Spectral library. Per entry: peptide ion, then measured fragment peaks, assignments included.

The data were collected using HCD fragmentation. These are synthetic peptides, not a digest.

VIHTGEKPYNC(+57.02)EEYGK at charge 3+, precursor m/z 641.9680
110.071=54 (immonium H)
120.080=9
129.102=51 (y1-H2O+)
130.086=12 (y1-NH3+)
136.075=16 (immonium Y)
147.113=14 (y1+)
177.102=29
178.049=10
185.165=46 (a2+)
204.134=25 (y2+)
239.114=20 (internal HT)
251.150=9 (internal IH)
350.218=38 (b3+)
367.195=25 (y3+)
382.139=9
391.734=11
499.768=13
553.267=12
565.246=80
571.250=100 (y14+++)
580.240=18 (y9++)
602.938=11
608.943=10 (y15+++)
621.805=13
635.965=12 (precursor-H2O+++)
644.291=12 (y10++)
673.276=10
690.336=15
690.841=15
737.318=21 (y12++)
770.842=33 (b13-NH3++)
783.824=11
785.309=16 (y6+)
787.841=66 (y13++)
847.366=22 (y14-H2O++)
856.370=41 (y14++)
859.357=13
899.357=19 (y7+)
1062.414=12 (y8+)
1159.472=54 (y9+)
Est. probability: 99%